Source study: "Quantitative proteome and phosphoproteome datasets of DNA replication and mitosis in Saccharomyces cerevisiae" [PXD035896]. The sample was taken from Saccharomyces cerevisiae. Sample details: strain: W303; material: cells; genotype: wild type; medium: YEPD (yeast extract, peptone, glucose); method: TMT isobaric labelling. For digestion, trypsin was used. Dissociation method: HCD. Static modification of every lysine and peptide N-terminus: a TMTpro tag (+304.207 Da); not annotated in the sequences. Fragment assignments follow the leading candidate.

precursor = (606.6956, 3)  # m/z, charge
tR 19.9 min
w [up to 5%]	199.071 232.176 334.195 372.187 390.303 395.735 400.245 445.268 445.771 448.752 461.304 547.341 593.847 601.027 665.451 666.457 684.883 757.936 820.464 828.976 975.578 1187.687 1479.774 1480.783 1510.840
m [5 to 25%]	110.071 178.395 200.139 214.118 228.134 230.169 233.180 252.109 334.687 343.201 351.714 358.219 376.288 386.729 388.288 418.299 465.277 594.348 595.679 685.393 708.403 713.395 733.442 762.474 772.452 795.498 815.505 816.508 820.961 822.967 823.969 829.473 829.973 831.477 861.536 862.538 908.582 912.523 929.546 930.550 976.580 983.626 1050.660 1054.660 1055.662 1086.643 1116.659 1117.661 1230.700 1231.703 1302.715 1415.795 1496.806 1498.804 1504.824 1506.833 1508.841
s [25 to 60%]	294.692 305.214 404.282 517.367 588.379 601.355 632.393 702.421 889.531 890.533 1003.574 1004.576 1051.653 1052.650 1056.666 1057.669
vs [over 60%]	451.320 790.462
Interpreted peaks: {"y1 +K": 451.320, "y2 +H": 588.379, "y2++": 294.692, "y3 +N": 702.421, "y3++": 351.714, "y4 +I": 815.505, "y5 +N": 929.546, "y5++": 465.277, "y8++ +TGV": 593.847, "b1 +V": 404.282, "b2 +I": 517.367, "b3 +D": 632.393, "b4 +T": 733.442, "b5 +G": 790.462, "b6 +V": 889.531, "b7 +N": 1003.574, "b8 +I": 1116.659, "b9 +N": 1230.700, "y3-NH3": 685.393, "y3-NH3++": 343.201, "y5-NH3": 912.523, "b5-H2O": 772.452, "a1": 376.288, "a6": 861.536, "a7": 975.578, "internal-NI-CO": 200.139, "internal-VN": 214.118, "internal-NI": 228.134, "internal-NH": 252.109, "internal-TGVN": 372.187, "imm H": 110.071, "whole tag": 305.214, "b6 isotope": 890.533, "y5 isotope": 930.550, "a7 isotope": 976.580, "b7 isotope": 1004.576, "b8 isotope": 1117.661}
Peptide call: VIDTGVNINHK
Confidence: 0.99
Elemental formula: C68[13C]14H138N18[15N]4O23 | Calculated monoisotopic mass: 1817.0656 Da | Bonds covered: 10 of 10 | Precursor neutral mass: 1817.065 Da | Cleavage: one end was not made by the enzyme